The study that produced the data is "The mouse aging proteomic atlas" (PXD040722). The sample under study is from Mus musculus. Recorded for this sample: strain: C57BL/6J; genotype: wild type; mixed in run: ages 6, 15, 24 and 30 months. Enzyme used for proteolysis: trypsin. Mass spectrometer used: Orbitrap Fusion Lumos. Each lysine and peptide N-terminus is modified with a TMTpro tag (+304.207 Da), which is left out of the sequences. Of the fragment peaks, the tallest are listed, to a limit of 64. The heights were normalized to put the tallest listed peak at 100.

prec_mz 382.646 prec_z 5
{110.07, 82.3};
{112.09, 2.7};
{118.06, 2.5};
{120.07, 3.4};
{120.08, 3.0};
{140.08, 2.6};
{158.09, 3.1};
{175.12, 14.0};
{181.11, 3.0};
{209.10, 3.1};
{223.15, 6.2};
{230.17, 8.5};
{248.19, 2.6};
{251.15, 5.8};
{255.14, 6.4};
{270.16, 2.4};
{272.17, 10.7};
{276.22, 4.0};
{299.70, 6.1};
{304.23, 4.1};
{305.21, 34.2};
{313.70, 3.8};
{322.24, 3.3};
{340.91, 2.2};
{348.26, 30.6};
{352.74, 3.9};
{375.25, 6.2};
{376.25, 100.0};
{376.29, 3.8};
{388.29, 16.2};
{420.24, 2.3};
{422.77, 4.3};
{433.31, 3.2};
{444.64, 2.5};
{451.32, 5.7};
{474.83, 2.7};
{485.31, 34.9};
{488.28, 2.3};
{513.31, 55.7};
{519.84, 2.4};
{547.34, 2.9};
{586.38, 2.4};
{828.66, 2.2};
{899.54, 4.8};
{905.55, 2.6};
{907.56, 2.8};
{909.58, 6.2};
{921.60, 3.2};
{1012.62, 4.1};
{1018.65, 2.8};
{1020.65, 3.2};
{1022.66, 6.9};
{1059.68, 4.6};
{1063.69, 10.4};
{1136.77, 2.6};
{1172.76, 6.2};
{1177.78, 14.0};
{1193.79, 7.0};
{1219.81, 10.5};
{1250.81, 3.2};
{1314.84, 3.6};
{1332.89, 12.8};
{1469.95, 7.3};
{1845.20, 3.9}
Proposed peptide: AHLM[Oxidation]KKPR
Confidence: confident
Modifications: oxidation on M4; Formula: C67[13C]21H152N18[15N]6O19S; Calculated monoisotopic mass: 1908.1913 Da; Share of listed intensity explained: 68%; Cleavages seen: 7 of 7; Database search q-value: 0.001; From protein: Kynurenine 3-monooxygenase (Kmo, Q91WN4); Neutral mass: 1908.194 Da; Order taken from the database: none
Peak assignments:
mz,ion
175.12,y1
272.17,y2
352.74,y3 2+
1136.77,y4
376.25,b1
513.31,b2
313.70,b3 2+
158.09,y1-NH3
255.14,y2-NH3
1219.81,y5-CH4SO
1332.89,y6-CH4SO
1469.95,y7-CH4SO
348.26,a1
485.31,a2
223.15,internal HL-CO
251.15,internal HL
110.07,H immonium
112.09,R-NH3 immonium
305.21,whole tag